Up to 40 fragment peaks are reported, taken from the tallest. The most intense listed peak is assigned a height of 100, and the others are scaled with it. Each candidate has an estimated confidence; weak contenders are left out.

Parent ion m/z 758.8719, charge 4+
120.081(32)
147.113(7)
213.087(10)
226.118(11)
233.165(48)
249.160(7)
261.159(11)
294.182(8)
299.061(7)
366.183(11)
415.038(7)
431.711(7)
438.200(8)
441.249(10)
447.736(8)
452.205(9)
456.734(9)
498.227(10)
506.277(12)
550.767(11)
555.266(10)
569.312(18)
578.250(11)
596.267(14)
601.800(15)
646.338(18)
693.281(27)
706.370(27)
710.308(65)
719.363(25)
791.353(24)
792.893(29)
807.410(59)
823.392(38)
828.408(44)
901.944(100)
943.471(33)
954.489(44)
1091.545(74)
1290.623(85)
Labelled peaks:
901.944,y14^2
1290.623,y10
1091.545,y8
807.410,y6
233.165,a2
828.408,y13^2
954.489,y7
120.081,imm F
792.893,y12^2
706.370,y5
719.363,y11^2
569.312,y4
601.800,y9-NH3^2
596.267,int PDPQGT
366.183,int FAF
226.118,int PQ
261.159,b2
441.249,y3
213.087,int PD
294.182,y2
438.200,int PDPQ
147.113,y1
Candidate sequences:
1) FIPDPQGTNLM(ox)FAFFAQHFTHQFFK (99%)
Theoretical neutral mass: 3031.4480 Da; Explained intensity: 69%; Bonds covered: 14 of 24; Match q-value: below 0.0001; Protein match: Prostaglandin G/H synthase 1 (PTGS1, P23219); Residues whose order the peaks leave open: F1-I2, P3-M11, A16-Q17

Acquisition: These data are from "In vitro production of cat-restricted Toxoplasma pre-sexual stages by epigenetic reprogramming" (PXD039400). Organisms in this study: Homo sapiens and Toxoplasma gondii RH. The sample: strain: RH AP2XII-1 mAID / AP2XI-2 mAID; material: infected human foreskin fibroblast cells; genotype: AP2XII-1 and AP2XI-2 conditional double knockdown (auxin-inducible degron); treatment: indole-3-acetic acid (AP2 depletion); time: 48 h; medium: DMEM with 10% fetal bovine serum. The sample was digested using trypsin. The instrument was Q Exactive HF.